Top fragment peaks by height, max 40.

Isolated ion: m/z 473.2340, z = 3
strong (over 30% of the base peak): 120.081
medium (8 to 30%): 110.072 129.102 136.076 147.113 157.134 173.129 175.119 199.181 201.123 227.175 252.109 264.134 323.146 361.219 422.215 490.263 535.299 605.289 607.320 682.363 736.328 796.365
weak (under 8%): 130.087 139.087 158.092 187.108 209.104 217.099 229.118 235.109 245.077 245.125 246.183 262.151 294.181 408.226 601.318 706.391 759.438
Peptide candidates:
* NHAVIFMDEVSR [99%]
Mods: none | Mass error: -1.3 ppm | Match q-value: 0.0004 | Observed mass: 1416.680 Da | Order taken from the database: N1-H2
Peak annotations:
m/z 175.12: y1
m/z 262.15: y2
m/z 361.22: y3
m/z 490.26: y4
m/z 605.29: y5
m/z 736.33: y6
m/z 252.11: b2
m/z 323.15: b3
m/z 422.22: b4
m/z 535.30: b5
m/z 682.36: b6
m/z 158.09: y1-NH3
m/z 245.13: y2-NH3
m/z 187.11: internal VS
m/z 201.12: internal EV-CO
m/z 209.10: internal HA
m/z 229.12: internal EV
m/z 245.08: internal DE
m/z 110.07: imm(H)
m/z 120.08: imm(F)

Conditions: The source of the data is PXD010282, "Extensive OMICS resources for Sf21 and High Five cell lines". The study covers Spodoptera frugiperda and Trichoplusia ni. Sample details: strain: Sf21; material: cells; extract: tryptic peptides, high pH reversed-phase prefractionated; method: MaxQuant Andromeda peak list, HCD FTMS. The digest was prepared with trypsin. Fragment peaks have been charge-reduced to 1+ wherever their charge could be determined.